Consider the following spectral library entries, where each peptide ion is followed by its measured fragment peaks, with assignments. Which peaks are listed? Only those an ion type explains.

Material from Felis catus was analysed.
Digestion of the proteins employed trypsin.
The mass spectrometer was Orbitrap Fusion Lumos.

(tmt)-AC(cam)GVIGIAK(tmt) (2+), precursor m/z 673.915
230.170   1000 [tag ion]
273.212   179 [a1+]
301.207   334 [b1+]
376.275   590 [y1+]
433.243   145 [a2+]
447.313   443 [y2+]
461.238   219 [b2+]
518.259   317 [b3+]
560.398   95 [y3+]
589.333   333 [a4+]
617.327   599 [b4+]
617.418   652 [y4+]
702.414   70 [a5+]
730.412   435 [b5+]
730.502   397 [y5+]
787.434   442 [b6+]
872.523   133 [a7+]
886.592   151 [y7+]
900.516   395 [b7+]
971.554   234 [b8+]
1046.621   334 [y8+]
Posterior probability: 99%